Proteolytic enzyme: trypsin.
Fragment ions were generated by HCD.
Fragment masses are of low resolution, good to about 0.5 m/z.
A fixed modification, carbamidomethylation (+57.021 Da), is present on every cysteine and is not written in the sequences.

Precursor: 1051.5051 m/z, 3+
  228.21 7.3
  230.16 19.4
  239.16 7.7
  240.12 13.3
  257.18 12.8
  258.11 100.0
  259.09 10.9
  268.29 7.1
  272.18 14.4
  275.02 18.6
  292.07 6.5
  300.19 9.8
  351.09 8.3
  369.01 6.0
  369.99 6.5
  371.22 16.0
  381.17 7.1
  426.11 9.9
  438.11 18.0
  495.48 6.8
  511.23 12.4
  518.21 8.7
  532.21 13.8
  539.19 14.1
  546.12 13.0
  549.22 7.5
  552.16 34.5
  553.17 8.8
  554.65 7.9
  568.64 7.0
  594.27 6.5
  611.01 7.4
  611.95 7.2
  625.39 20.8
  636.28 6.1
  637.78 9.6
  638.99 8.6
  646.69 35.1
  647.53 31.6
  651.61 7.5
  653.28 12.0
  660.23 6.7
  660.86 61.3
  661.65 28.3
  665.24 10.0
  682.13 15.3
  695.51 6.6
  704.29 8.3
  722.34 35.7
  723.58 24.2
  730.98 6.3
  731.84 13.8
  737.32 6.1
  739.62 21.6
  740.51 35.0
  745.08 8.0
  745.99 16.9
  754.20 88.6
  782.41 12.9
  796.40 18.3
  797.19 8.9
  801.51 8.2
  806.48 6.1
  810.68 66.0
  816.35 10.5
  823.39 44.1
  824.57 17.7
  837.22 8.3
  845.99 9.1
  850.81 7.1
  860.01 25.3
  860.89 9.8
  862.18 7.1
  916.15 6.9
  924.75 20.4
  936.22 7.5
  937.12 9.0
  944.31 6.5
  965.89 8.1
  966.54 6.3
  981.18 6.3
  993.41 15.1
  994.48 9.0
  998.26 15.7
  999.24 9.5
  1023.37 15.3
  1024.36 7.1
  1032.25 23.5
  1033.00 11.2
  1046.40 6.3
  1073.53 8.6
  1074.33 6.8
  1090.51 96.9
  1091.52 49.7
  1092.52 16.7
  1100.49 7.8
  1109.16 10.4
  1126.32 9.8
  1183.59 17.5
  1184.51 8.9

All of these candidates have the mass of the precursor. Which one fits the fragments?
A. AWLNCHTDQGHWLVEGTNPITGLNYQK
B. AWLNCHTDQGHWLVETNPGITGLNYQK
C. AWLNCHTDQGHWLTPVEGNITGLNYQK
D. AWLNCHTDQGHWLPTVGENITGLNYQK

Option B.

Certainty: confident, 99%
Fragment annotation: {"275.02": "y2", "438.11": "y3", "552.16": "y4", "665.24": "y5", "722.34": "y6", "823.39": "y7", "993.41": "y9", "1090.51": "y10", "258.11": "b2", "371.22": "b3", "782.41": "b6", "998.26": "b8", "1126.32": "b9", "1183.59": "b10", "660.86": "b11^2", "810.68": "b13^2", "860.01": "b14^2", "924.75": "b15^2", "1032.25": "b17^2", "1109.16": "b19^2", "257.18": "y2-H2O", "704.29": "y6-H2O", "1073.53": "y10-NH3", "240.12": "b2-H2O", "230.16": "a2", "754.20": "b12^2 or a6", "965.89": "b16-H2O^2 or y25^3", "553.17": "y4 isotope", "824.57": "y7 isotope", "994.48": "y9 isotope", "999.24": "b8 isotope", "1091.52": "y10 isotope", "1184.51": "b10 isotope"}